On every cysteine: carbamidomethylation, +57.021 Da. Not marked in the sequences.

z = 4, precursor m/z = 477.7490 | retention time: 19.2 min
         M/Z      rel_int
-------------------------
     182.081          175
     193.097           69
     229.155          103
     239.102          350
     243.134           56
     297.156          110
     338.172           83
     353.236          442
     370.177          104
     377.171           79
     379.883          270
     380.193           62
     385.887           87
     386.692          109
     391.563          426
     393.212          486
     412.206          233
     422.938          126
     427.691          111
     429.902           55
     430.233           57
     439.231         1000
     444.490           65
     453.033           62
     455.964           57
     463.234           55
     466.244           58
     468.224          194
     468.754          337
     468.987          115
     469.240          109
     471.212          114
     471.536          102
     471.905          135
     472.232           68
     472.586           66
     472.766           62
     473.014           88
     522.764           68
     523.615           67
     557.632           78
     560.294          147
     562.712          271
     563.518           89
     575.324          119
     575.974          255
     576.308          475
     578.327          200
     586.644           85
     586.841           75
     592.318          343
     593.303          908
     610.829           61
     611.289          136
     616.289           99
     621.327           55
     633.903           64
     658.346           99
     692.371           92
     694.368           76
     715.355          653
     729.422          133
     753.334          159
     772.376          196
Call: VRSGDKVVVSQCPRTGY (prob. 90%)
PTMs: only the fixed ones
Monoisotopic mass: 1906.9683 Da
Backbone bonds with an ion: 5 of 16
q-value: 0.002
Source protein: Pyruvate kinase (CHLRE_02g147900v5, A0A2K3E3L1)
Protein's organism: Chlamydomonas reinhardtii
Order not fixed by the main ion series: V1-Q11, P13-R14
Fragment ions:
182.08	y1
239.10	y2
297.16	y5^2
377.17	y6^2
385.89	b11^3
439.23	b12^3
523.62	b14^3
576.31	b16^3
578.33	b11^2
593.30	y5
658.35	b12^2
753.33	y6

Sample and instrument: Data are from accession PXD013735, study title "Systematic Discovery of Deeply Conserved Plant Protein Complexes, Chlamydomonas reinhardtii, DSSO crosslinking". Sample source (organism): Chlamydomonas reinhardtii. Enzyme: chymotrypsin. Mass spectrometer Orbitrap Fusion Lumos, fragmentation CID.